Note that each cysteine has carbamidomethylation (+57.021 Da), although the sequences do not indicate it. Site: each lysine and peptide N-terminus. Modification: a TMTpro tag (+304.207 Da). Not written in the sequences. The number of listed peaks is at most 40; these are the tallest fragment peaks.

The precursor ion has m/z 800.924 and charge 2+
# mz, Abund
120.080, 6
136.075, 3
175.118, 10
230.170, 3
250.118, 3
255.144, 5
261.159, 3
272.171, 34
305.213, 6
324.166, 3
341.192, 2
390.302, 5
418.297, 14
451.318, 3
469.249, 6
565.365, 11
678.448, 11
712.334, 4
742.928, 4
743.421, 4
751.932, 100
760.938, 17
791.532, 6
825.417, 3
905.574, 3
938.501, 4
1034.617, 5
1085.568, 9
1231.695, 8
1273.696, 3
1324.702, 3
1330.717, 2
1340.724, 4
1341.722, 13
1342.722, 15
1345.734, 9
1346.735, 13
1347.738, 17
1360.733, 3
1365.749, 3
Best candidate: LFLINEQS[Phospho]PR [0.99]
Modified residues: phosphorylation on S8 | Matched intensity: 68% | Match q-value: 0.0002 | Source protein: Nucleolus and neural progenitor protein (NEPRO, Q6NW34) | Location: 258-267 | Residues whose order the peaks leave open: Q7-S8
Marked peaks:
- 120.08: immonium F
- 175.12: y1
- 255.14: y2-NH3
- 261.16: FL internal
- 272.17: y2
- 305.21: intact tag
- 341.19: y3-H3PO4
- 390.30: a1
- 418.30: b1
- 469.25: y4-H3PO4
- 565.37: b2
- 678.45: b3
- 712.33: y6-H3PO4
- 751.93: precursor-H3PO4^2+
- 791.53: b4
- 825.42: y7-H3PO4
- 905.57: b5
- 938.50: y8-H3PO4
- 1034.62: b6
- 1085.57: y9-H3PO4
- 1231.70: b8-H3PO4

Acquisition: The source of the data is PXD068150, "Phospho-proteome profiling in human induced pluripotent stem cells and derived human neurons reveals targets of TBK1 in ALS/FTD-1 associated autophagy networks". Taxonomy: Homo sapiens. The study identifies TBK1 phosphorylation targets linked to ALS/FTD by comparing isogenic induced pluripotent stem cell lines with different TBK1 genotypes, both as proliferating stem cells and as induced excitatory neurons. Samples were multiplexed with TMTpro 18-plex labels and analysed by phosphoproteomics normalised to protein abundance. Conditions of this sample: method: TMTpro 18-plex, Orbitrap HCD MS2. The sample was digested using trypsin. The technique used to fragment the peptides was HCD.